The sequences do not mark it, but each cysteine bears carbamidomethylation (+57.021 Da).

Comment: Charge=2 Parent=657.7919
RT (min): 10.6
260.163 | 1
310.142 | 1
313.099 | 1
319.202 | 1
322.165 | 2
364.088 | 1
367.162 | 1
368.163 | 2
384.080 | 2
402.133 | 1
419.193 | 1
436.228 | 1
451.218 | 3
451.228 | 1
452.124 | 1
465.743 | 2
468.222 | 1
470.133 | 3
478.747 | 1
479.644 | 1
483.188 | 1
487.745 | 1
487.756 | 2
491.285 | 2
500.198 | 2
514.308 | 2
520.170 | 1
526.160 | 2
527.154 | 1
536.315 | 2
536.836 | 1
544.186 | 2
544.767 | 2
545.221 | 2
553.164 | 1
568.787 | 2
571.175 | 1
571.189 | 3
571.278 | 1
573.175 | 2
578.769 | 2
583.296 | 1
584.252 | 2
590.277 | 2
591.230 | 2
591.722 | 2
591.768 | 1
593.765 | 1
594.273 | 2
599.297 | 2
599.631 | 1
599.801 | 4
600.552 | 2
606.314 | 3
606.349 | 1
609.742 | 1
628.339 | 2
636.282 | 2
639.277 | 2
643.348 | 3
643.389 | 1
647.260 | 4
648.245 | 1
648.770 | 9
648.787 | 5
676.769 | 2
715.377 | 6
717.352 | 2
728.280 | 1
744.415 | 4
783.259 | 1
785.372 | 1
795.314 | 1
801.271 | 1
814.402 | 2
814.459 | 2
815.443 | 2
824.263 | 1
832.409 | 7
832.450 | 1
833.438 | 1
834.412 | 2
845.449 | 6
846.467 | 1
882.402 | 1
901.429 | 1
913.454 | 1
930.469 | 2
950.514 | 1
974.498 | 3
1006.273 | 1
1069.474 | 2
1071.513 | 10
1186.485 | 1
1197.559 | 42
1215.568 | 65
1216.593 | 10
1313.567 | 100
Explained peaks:
514.308 → y5
643.348 → y6 +E
845.449 → y8 +TT
974.498 → y9 +E
487.745 → y9^2
470.133 → b3 +Y(+79.97)PE
571.175 → b4 +T
801.271 → b6 +TE
478.747 → y9-18^2
452.124 → b3-18
553.164 → b4-18
783.259 → b6-18
313.099 → a2
648.787 → p-18^2
Interpretation: Y(+79.97)PETTEGGRPK
Estimated confidence: 90%
Calculated mass: 1313.5653 Da | Error: +3.0 ppm | Matched intensity: 8% | Bonds covered: 5 of 10 | Species: Homo sapiens | Observed mass: 1313.569 Da | Residues whose order the peaks leave open: Y1-P2, G7-K11

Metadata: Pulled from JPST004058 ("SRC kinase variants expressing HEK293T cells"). Taxonomy: Homo sapiens. Conditions of this sample: strain: HEK293T; material: cell lysate; extract: TiO2 phosphopeptide enrichment. Proteins were digested with trypsin.